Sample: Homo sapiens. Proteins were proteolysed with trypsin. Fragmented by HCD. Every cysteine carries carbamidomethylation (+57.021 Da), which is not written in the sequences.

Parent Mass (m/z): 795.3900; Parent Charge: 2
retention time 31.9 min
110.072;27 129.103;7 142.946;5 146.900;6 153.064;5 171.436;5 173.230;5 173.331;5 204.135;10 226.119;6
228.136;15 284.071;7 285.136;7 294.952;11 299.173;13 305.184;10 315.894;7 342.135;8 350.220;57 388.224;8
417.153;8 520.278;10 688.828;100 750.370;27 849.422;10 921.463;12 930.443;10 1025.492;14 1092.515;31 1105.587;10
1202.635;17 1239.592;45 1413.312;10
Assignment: VLHFDQVTENTTGK isolated at M+1 90%
Modifications: none
Calculated monoisotopic mass: 1587.7893 Da
Intensity explained: 67%
Bond coverage: 7 of 13
Protein match: Serpin B3 (SERPINB3, P29508)
Taxon: Homo sapiens
Order not fixed by the main ion series: V1-L2, D5-V7, T8-E9, N10-T11, G13-K14
Peak annotations: 204.135 (y2) | 305.184 (y3) | 520.278 (y5) | 750.370 (y7) | 1092.515 (y10) | 1239.592 (y11) | 688.828 (y12++) | 350.220 (b3) | 129.103 (y1-H2O) | 388.224 (y4-H2O) | 228.136 (QV internal) | 285.136 (HF internal) | 110.072 (Imm-H)